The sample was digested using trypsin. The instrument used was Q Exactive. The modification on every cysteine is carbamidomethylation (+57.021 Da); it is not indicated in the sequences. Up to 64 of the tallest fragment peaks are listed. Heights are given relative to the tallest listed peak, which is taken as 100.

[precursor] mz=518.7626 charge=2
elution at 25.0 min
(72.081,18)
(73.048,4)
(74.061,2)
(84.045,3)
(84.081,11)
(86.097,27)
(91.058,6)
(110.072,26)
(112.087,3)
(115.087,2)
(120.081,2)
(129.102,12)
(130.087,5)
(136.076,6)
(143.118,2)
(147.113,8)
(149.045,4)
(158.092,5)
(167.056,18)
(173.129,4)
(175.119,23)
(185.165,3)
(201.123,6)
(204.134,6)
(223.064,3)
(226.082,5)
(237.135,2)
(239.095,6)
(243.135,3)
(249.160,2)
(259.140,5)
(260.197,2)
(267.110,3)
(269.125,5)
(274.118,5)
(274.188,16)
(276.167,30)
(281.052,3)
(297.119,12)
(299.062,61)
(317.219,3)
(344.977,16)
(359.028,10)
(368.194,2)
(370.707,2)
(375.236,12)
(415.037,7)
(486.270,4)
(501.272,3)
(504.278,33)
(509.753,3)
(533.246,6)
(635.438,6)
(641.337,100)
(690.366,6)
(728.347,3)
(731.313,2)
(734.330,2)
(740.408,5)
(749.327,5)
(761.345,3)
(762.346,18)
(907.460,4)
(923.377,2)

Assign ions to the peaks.
| m/z | ion |
|---|---|
| 175.119 | y1 |
| 375.236 | y3 |
| 504.278 | y4 |
| 641.337 | y5 |
| 740.408 | y6 |
| 370.707 | y6²⁺ |
| 226.082 | b2 |
| 297.119 | b3 |
| 533.246 | b5 |
| 749.327 | b7 |
| 158.092 | y1-NH3 |
| 486.270 | y4-H2O |
| 731.313 | b7-H2O |
| 84.045 | a1 |
| 269.125 | a3 |
| 509.753 | precursor-H2O²⁺ |
| 173.129 | int. SI-CO |
| 201.123 | int. SI |
| 237.135 | int. VH |
| 267.110 | int. HE |
| 72.081 | imm(V) |
| 86.097 | imm(L/I) |
| 110.072 | imm(H) |
| 112.087 | imm(R-NH3) |

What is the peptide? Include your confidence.
(pyro)-QNAVHESIR
Conf.: confident, 99%
Alternative assignments: none in contention

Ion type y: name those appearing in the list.
y1, y3, y4, y5 and y6.

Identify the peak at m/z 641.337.
Ion y5 is the peak at m/z 641.337: the last 5 residues (HESIR), charge 1+.

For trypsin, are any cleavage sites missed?
There are none.

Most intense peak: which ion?
m/z: 641.337 | Ion: y5 | Description: the last 5 residues (HESIR), charge 1+